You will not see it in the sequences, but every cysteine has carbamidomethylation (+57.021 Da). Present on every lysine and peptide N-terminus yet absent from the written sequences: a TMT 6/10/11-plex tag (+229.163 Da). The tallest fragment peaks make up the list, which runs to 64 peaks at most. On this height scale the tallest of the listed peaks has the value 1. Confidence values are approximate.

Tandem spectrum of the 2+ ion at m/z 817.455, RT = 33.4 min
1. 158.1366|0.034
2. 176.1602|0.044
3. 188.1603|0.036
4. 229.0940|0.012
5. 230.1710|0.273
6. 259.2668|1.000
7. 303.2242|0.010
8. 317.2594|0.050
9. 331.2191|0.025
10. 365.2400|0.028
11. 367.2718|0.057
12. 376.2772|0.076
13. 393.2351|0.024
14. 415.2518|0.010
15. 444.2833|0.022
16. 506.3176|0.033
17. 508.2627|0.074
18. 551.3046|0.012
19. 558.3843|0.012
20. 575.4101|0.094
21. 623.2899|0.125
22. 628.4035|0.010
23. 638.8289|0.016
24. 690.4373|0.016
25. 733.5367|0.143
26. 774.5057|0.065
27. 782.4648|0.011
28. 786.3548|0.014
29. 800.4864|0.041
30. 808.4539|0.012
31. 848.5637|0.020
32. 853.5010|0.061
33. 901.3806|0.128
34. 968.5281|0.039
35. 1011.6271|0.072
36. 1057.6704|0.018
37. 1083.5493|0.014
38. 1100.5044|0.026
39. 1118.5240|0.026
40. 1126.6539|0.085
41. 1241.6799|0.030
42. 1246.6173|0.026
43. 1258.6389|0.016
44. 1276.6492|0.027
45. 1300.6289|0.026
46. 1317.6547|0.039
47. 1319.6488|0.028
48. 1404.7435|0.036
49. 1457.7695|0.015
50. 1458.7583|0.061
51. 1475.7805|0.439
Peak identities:
y1: 376.2772
y2: 733.5367
y3: 848.5637
y4: 1011.6271
y4^2: 506.3176
y5: 1126.6539
y6: 1241.6799
b1: 393.2351
b2: 508.2627
b3: 623.2899
b4: 786.3548
b5: 901.3806
b6: 1258.6389
a1: 365.2400
precursor-H2O^2: 808.4539
cleaved tag: 230.1710
Interpretation: YDDYDKK
Match confidence: 0.99
Alternative assignments: none
Modified residues: only the fixed ones; Formula: C66[13C]12H119N12[15N]3O22; Backbone bonds with an ion: 6 of 6; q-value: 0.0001; Taxon: Bacillus subtilis; Precursor neutral mass: 1632.895 Da

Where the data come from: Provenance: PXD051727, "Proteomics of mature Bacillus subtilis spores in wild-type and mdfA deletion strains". Species sampled: Bacillus subtilis PY79. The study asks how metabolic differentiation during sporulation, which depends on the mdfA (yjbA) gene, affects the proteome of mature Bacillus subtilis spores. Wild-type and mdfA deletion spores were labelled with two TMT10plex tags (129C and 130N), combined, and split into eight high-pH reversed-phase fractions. Experimental condition: strain: PY79; material: mature spores; extract: high pH reversed-phase peptide fraction; fraction: 3. Protease: trypsin. Instrument for these spectra: Orbitrap Fusion.